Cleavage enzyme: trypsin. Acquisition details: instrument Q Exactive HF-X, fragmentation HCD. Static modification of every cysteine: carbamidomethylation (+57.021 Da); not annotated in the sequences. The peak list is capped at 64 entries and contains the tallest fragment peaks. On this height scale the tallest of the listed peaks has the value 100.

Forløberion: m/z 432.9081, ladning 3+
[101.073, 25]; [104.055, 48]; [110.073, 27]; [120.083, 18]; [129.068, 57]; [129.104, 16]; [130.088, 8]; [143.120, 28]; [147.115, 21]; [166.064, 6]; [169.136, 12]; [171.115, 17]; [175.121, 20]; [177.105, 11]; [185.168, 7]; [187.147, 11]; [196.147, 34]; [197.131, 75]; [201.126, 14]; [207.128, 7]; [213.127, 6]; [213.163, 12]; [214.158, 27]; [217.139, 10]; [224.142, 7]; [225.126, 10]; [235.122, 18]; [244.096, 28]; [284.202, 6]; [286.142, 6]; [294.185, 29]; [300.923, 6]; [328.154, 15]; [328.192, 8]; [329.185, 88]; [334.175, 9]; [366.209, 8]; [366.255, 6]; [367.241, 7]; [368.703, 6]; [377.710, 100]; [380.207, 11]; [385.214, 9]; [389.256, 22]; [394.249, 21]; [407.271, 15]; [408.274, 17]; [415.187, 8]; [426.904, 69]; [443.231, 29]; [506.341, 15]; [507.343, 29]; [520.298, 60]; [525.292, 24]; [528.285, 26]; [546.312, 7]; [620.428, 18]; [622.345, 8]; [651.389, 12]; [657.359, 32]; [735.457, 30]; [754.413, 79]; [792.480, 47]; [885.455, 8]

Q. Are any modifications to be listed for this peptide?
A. Nope.

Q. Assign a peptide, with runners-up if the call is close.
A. QIGLMPHMTIR
Reliability: high
Could also be: -

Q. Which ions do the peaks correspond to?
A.
  175.12 y1
  389.26 y3
  520.30 y4
  657.36 y5
  329.19 y5++
  754.41 y6
  377.71 y6++
  885.46 y7
  443.23 y7++
  528.29 y9++
  368.70 y6-H2O++
  224.14 b2-H2O
  225.13 b2-NH3
  394.25 b4-H2O
  525.29 b5-H2O
  622.35 b6-H2O
  380.21 b7-H2O++
  101.07 a1
  214.16 a2
  426.90 precursor-H2O+++
  143.12 internal IG-CO
  171.12 internal IG
  207.13 internal PH-CO
  235.12 internal PH
  284.20 internal IGL
  104.06 M immonium
  110.07 H immonium

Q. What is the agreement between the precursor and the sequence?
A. The expected m/z is 432.9020, making the error +14.0 ppm.

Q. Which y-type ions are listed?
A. y1, y3, y4, y5, y6, y7 and y9.

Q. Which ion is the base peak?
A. The peak at m/z 377.710 is y6++: the last 6 residues (PHMTIR), charge 2+.

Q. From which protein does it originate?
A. Quaternary amine transport ATP-binding protein (MX635_04485, A0AAW8RDE6, Carnobacterium divergens), residues 84 to 94; the same sequence is also encoded elsewhere (other genes: 2).